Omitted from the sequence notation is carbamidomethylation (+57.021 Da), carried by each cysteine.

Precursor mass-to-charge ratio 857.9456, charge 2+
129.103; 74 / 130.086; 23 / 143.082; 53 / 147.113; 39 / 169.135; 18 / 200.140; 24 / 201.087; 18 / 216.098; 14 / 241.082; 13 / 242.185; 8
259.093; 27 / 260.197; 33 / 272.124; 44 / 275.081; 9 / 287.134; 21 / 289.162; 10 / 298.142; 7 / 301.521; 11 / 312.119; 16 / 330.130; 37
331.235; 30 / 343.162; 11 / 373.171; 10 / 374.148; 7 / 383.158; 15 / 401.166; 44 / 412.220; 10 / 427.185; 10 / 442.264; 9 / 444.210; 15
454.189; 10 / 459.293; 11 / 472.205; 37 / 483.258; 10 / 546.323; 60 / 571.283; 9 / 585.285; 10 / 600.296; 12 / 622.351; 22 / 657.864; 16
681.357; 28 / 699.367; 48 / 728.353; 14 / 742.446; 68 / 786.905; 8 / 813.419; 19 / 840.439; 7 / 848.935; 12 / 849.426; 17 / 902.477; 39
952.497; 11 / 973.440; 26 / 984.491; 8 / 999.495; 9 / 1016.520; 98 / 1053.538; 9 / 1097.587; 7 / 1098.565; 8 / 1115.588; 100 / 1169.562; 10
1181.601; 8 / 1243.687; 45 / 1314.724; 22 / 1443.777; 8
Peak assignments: 1115.588 (y10); 1016.520 (y9); 129.103 (y1-H2O); 742.446 (y7); 546.323 (y5); 143.082 (b2); 699.367 (b7); 1243.687 (y11); 401.166 (b4); 272.124 (b3); 147.113 (y1); 902.477 (y8); 330.130 (int(AEE)); 472.205 (b5); 260.197 (y2); 331.235 (y3); 681.357 (b7-H2O); 259.093 (int(EE)); 973.440 (b9); 200.140 (int(AK)); 130.086 (y1-NH3); 622.351 (y11^2); 1314.724 (y12); 287.134 (int(SQA)); 813.419 (b8); 201.087 (int(AE)); 849.426 (parent-NH3^2); 657.864 (y12^2); 312.119 (int(AEE-H2O)); 444.210 (a5); 383.158 (b4-H2O); 728.353 (b14^2); 216.098 (int(SQ)); 241.082 (int(EE-H2O)); 600.296 (b6); 848.935 (parent-H2O^2); 459.293 (y4); 454.189 (b5-H2O); 373.171 (a4); 412.220 (int(PVSQ)); 1169.562 (b11); 483.258 (int(PVSQA)); 585.285 (b11^2); 442.264 (y4-NH3); 999.495 (y9-NH3); 275.081 (int(NC)); 1098.565 (y10-NH3); 242.185 (y2-H2O); 786.905 (y14^2); 1443.777 (y13); 374.148 (int(VNC)); 1097.587 (y10-H2O)
Peptide candidates:
1. AAEEAKVNCPVSQALK (99%)
PTMs: only the fixed ones | Formula: C72H123N21O25S | Theoretical neutral mass: 1713.8720 Da | Matched intensity: 92% | From protein: OsmC family protein (OGH68_29345, A0ABY6IDU7) | Residues: 116-131 | Organism: Streptomyces peucetius

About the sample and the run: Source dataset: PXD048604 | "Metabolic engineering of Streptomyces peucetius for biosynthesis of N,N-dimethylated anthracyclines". The sample material stems from Streptomyces peucetius subsp. caesius. The enzyme used for digestion was trypsin. Peptides were fragmented with HCD and the spectra were recorded on Q Exactive HF.